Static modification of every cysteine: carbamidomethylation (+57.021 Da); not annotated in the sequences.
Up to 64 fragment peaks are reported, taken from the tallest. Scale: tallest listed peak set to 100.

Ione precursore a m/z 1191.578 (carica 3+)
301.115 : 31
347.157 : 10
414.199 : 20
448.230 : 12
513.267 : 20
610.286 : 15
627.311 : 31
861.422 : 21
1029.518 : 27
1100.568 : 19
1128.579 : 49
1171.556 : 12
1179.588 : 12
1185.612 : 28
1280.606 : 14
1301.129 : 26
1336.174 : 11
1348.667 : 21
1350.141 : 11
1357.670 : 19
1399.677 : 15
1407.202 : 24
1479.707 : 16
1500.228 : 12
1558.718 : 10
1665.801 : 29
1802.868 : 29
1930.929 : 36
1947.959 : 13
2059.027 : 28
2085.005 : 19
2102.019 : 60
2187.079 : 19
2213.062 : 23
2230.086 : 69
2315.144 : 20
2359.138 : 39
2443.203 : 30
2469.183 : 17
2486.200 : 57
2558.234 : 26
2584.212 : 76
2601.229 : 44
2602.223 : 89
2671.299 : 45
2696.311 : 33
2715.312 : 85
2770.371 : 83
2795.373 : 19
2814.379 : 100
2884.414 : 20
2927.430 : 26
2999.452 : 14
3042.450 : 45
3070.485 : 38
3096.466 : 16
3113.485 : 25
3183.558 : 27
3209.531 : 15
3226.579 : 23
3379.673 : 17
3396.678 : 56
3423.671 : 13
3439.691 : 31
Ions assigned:
347.157 → y(3)
448.230 → b(4)
861.422 → b(9)
1029.518 → b(11)
1128.579 → b(12)
1185.612 → b(13)
1348.667 → b(14)
1479.707 → b(15)
1665.801 → b(17)
1802.868 → b(18)
1930.929 → b(19)
2102.019 → b(20)
2230.086 → b(21)
1179.588 → b(22)^2+
2486.200 → b(23)
2601.229 → b(24)
1301.129 → b(24)^2+
1357.670 → b(25)^2+
1407.202 → b(26)^2+
2927.430 → b(27)
3042.450 → b(28)
3113.485 → b(29)
3226.579 → b(30)
3439.691 → b(32)
513.267 → y(5)-H2O
2085.005 → b(20)-NH3
2213.062 → b(21)-NH3
2469.183 → b(23)-NH3
2584.212 → b(24)-NH3
2696.311 → b(25)-H2O
2795.373 → b(26)-H2O
3096.466 → b(29)-NH3
3209.531 → b(30)-NH3
301.115 → int(NDA)
414.199 → int(NDAL)
2602.223 → b(24) isotope
Leading candidate: YAGRPASASPAVGYMSVHQK[Carbamyl]QQQDLVNDALNVD (low, 60%)
Precursor neutral mass: 3571.712 Da

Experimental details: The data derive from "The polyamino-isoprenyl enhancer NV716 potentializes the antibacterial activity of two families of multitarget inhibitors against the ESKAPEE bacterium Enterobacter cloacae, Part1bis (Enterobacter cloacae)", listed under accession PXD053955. Sampled organism(s): Enterobacter cloacae. Conditions of this sample: strain: ATCC 23355; material: cell lysate; extract: streptavidin enrichment of click-labelled proteins. Enzyme: trypsin. Spectra from Q Exactive Plus. Fragment m/z values are singly charged equivalents where a charge could be assigned, and as recorded otherwise.